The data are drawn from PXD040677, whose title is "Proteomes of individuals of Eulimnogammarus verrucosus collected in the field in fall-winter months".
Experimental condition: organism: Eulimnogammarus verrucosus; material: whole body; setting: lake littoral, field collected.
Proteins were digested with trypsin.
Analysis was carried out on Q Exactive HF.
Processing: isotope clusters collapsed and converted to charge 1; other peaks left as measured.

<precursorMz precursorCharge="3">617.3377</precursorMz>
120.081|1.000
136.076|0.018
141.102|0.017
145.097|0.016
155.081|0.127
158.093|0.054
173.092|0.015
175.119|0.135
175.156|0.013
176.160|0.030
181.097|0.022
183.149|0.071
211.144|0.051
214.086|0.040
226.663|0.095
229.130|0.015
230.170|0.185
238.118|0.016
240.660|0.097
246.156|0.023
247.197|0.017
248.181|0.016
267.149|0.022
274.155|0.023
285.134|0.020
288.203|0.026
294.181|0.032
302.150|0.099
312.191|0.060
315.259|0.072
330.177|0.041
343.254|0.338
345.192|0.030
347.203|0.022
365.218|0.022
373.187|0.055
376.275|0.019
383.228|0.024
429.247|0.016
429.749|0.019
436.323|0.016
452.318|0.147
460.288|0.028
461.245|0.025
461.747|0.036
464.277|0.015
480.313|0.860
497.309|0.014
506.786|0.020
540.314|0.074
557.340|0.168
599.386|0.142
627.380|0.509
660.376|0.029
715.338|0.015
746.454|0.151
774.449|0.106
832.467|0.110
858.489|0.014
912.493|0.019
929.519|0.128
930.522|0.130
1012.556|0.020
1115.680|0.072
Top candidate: [TMT6plex]-LHFFM[Oxidation]PGFAPLTAR
Conf.: firm, 99%
Elemental formula: C86[13C]4H133N20[15N]O19S | Monoisotopic mass: 1848.9912 Da | Precursor error: +0.0 ppm | Explained intensity: 88% | Bond coverage: 11 of 13 | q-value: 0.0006
What each peak is: 120.08 [immonium F], 145.10 [internal TA-28], 155.08 [internal PG], 158.09 [y1-17], 173.09 [internal TA], 175.12 [y1], 183.15 [internal PL-28], 211.14 [internal PL], 229.13 [y2-17], 230.17 [cleaved tag], 240.66 [b2^2+], 246.16 [y2], 285.13 [internal HF], 294.18 [internal PLT-18], 302.15 [internal PGF], 312.19 [internal PLT], 315.26 [a1], 330.18 [y3-17], 343.25 [b1], 347.20 [y3], 373.19 [internal PGFA], 383.23 [internal APLT], 429.25 [internal FAPL], 452.32 [a2], 460.29 [y4], 461.25 [b5^2+], 480.31 [b2], 540.31 [y5-17], 557.34 [y5], 599.39 [a3], 627.38 [b3], 746.45 [a4], 774.45 [b4], 832.47 [y8], 912.49 [y9-17], 929.52 [y9], 930.52 [y9 iso1], 1012.56 [y10-64]